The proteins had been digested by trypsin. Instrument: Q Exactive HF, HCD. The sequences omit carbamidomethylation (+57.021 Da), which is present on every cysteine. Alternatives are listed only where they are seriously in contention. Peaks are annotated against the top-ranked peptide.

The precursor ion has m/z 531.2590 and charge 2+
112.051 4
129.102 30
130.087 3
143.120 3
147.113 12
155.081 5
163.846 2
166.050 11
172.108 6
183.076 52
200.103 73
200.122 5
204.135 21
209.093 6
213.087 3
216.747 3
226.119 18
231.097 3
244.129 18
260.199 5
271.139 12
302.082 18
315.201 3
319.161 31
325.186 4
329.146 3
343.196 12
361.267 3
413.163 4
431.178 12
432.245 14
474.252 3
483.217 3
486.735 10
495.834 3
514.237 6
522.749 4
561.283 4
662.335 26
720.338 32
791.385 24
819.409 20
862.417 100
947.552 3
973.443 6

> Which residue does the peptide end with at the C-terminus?
It is lysine (K).

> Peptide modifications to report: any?
Yes: deamidation on N8.

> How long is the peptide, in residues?
Length: 10 residues.

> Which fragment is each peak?
y1 at 147.113; y2 at 204.135; y3 at 319.161; y4 at 432.245; y5 at 561.283; y6 at 662.335; y7 at 791.385; y8 at 862.417; b2 at 200.103; b3 at 271.139; y1-18 at 129.102; y1-17 at 130.087; y9-17 at 973.443; y9-18^2+ at 486.735; b2-17 at 183.076; b5-18 at 483.217; a2 at 172.108; precursor-17^2+ at 522.749; internal-ET-18 at 213.087; internal-ET at 231.097; internal-QAE at 329.146; internal-AETE at 431.178

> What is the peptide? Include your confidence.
{"AQAETEIN[+0.9840]GK": "99%"}

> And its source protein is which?
Tagatose-6-phosphate kinase (BSQ49_00325, A0A3Q8CAS1, Liquorilactobacillus hordei), residues 95 to 104.

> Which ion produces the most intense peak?
The annotation at m/z 862.417 is y8, which stands for the last 8 residues (AETEINGK), charge 1+.

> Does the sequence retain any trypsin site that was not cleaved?
None.